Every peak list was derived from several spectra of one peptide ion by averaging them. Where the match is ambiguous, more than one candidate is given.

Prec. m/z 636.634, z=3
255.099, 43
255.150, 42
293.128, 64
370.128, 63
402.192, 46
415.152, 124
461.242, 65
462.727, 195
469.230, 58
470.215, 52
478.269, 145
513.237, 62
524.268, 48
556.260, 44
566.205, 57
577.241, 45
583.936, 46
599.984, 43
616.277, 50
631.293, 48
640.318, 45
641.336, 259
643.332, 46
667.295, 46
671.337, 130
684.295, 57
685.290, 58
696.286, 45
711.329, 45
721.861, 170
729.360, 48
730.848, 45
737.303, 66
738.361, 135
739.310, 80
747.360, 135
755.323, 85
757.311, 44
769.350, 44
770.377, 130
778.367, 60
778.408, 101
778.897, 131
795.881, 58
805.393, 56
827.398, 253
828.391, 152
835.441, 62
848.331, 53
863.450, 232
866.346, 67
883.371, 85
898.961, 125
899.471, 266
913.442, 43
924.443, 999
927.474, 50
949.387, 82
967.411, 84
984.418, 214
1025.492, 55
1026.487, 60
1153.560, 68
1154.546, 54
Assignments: 402.192 int TAQT, 415.152 b4, 461.242 y4-NH3, 462.727 y8 2+, 469.230 int PATAQ, 478.269 y4, 513.237 y9 2+, 566.205 b6-NH3, 641.336 y5, 684.295 b7, 737.303 b8-H2O, 738.361 y14-H2O 2+, 747.360 y14 2+, 755.323 b8, 770.377 y6, 795.881 y15-NH3 2+, 827.398 y7, 828.391 y7 M+1, 866.346 b9-NH3, 883.371 b9, 924.443 y8, 967.411 b10-NH3, 984.418 b10, 1025.492 y9, 1026.487 y9 M+1, 1153.560 y10, 1154.546 y10 M+1
Match: GDQNPATAQTPGEYFVGR [0.99]
Calculated mass: 1906.8810 Da; Residues whose order the peaks leave open: G1-N4, P5-T7, F15-R18

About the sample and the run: Species of origin: Zea mays. Method used for fragmentation: CID.